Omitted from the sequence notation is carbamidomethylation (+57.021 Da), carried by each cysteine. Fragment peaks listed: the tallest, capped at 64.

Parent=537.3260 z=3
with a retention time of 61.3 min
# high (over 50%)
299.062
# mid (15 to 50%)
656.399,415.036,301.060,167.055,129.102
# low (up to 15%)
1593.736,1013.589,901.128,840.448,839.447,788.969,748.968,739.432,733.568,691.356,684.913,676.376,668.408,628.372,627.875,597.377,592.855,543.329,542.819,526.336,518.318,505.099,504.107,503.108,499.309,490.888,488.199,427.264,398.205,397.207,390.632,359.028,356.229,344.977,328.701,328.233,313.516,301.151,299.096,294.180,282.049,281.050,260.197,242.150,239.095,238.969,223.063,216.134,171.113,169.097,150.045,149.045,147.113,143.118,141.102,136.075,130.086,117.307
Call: K[GG]IAVAAASKPAVEIK (high)
Theoretical neutral mass: 1608.9563 Da
Mass error: -0.1 ppm
Share of listed intensity explained: 28%
Source protein: Cellular retinoic acid-binding protein 2 (CRABP2, P29373)
Residues: 31-45
Taxon: Homo sapiens
Precursor neutral mass: 1608.956 Da
Fragment ions: 129.102 y1-H2O; 130.086 y1-NH3; 147.113 y1; 260.197 y2; 328.233 a2; 328.701 y6(2+); 356.229 b2; 427.264 b3; 526.336 b4; 542.819 y11(2+); 597.377 b5; 627.875 y13(2+); 628.372 y13(2+) iso1; 656.399 y6; 668.408 b6; 739.432 b7; 1013.589 y10

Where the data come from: Sample origin: Homo sapiens. Protease for the digest: trypsin. Instrument of acquisition: Q Exactive.